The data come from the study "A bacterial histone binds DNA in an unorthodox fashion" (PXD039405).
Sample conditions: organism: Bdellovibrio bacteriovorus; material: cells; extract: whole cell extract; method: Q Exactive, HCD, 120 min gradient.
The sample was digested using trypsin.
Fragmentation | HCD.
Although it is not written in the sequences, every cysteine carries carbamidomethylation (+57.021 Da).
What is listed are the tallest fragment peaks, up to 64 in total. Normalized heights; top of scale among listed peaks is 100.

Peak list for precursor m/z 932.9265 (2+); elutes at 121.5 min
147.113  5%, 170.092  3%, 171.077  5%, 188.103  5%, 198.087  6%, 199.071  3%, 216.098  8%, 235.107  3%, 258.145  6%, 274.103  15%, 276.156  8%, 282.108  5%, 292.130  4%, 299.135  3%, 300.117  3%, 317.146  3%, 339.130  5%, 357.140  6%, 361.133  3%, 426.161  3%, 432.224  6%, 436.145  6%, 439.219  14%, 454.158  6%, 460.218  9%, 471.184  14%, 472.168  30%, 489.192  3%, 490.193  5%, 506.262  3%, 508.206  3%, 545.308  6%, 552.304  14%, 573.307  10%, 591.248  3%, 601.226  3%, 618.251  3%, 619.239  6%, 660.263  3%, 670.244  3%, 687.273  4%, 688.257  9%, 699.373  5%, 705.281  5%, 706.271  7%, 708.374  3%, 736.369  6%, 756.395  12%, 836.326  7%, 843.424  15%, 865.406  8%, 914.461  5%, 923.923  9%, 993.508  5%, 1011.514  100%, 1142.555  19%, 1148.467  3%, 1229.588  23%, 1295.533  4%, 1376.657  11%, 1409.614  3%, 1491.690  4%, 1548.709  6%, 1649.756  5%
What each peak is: 147.11 -> y1, 188.10 -> a2, 198.09 -> b2-H2O, 199.07 -> b2-NH3, 216.10 -> b2, 235.11 -> int. FS, 258.15 -> y2-H2O, 274.10 -> int. TGD, 276.16 -> y2, 292.13 -> int. SGF, 299.14 -> b3-H2O, 300.12 -> b3-NH3, 317.15 -> b3, 357.14 -> b4-NH3, 361.13 -> int. STGD, 439.22 -> y3, 460.22 -> int. PASGF, 471.18 -> b5-H2O, 472.17 -> b5-NH3, 489.19 -> b5, 506.26 -> y9 2+, 552.30 -> y4, 573.31 -> int. PASGFL, 618.25 -> b6-H2O, 619.24 -> b6-NH3, 699.37 -> y5, 705.28 -> b7-H2O, 706.27 -> b7-NH3, 756.40 -> y6, 836.33 -> b8-H2O, 843.42 -> y7, 914.46 -> y8, 923.92 -> parent-H2O 2+, 993.51 -> y9-H2O, 1011.51 -> y9, 1142.56 -> y10, 1148.47 -> b12-H2O, 1229.59 -> y11, 1295.53 -> b13-H2O, 1376.66 -> y12, 1409.61 -> b14-NH3, 1491.69 -> y13, 1548.71 -> y14, 1649.76 -> y15
Hits:
1. QSTGDFSMPASGFLYEK, 0.99
Modifications: none
Chemical formula: C83H121N19O28S
Monoisotopic mass: 1863.8349 Da
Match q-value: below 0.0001
Protein: Putative PmbA-related protein (Q9AG91)
Species: Bdellovibrio bacteriovorus
Residues whose order the peaks leave open: Q1-S2